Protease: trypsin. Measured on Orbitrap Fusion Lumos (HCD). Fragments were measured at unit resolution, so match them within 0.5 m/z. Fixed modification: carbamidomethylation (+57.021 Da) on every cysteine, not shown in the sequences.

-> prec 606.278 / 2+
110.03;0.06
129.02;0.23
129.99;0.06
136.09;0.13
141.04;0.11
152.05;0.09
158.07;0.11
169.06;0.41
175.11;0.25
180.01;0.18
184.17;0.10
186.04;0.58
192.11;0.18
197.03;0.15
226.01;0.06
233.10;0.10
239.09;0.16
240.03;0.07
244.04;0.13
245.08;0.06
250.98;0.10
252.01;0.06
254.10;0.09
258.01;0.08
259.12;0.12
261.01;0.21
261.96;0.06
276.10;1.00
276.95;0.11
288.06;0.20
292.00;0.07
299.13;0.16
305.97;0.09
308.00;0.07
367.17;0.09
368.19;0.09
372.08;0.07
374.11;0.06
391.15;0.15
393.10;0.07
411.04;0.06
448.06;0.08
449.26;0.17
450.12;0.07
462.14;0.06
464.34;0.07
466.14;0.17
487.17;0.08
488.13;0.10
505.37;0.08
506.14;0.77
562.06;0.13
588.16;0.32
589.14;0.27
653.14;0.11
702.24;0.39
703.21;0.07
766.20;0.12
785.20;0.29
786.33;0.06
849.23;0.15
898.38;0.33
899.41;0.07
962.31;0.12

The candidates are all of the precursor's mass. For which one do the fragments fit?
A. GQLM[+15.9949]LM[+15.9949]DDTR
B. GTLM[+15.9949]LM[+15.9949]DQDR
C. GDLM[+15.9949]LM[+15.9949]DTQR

Candidate A: GQLM[+15.9949]LM[+15.9949]DDTR.

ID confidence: very high
Fragment ions: 158.07 -> a2 or y1-NH3, 169.06 -> b2-NH3, 175.11 -> y1, 186.04 -> b2, 259.12 -> y2-NH3, 276.10 -> y2, 299.13 -> b3, 374.11 -> y3-NH3, 391.15 -> y3, 488.13 -> y4-H2O, 506.14 -> y4, 653.14 -> y5, 766.20 -> y6